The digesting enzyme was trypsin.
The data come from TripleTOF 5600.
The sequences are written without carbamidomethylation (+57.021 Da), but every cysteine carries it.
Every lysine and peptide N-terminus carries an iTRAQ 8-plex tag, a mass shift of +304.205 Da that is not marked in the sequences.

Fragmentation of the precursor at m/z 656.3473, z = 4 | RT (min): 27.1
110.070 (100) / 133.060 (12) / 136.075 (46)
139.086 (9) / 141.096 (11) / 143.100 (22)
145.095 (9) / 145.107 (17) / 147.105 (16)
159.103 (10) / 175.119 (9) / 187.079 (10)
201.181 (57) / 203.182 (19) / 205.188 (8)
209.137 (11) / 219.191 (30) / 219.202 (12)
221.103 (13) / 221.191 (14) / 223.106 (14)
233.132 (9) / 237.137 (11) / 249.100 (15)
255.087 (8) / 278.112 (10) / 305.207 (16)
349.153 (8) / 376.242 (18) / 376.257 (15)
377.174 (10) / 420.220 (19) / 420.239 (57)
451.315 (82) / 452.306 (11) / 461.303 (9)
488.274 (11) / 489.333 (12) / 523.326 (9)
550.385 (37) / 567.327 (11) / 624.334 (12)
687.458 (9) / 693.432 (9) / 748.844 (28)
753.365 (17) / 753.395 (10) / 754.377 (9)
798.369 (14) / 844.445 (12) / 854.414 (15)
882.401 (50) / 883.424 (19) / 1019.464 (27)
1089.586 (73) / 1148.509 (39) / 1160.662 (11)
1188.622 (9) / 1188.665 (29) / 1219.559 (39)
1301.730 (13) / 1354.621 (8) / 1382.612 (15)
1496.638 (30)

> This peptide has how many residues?
The peptide is 17 residues long.

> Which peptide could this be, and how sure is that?
DFGEEHEAYNVVLQHVK (0.99)

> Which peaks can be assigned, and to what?
y1 at 451.315; y2 at 550.385; y3 at 687.458; y7 3+ at 376.242; b1 at 420.239; b3 at 624.334; b4 at 753.365; b5 at 882.401; b6 at 1019.464; b7 at 1148.509; b8 at 1219.559; b9 at 1382.612; b10 at 1496.638; b10 2+ at 748.844; b11 2+ at 798.369; a5 at 854.414; a9 at 1354.621; internal-YN at 278.112; immonium H at 110.070; immonium Y at 136.075

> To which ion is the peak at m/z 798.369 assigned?
Peak m/z 798.369 -> b11 2+: the first 11 residues (DFGEEHEAYNV), charge 2+.

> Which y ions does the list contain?
y1, y2, y3 and y7.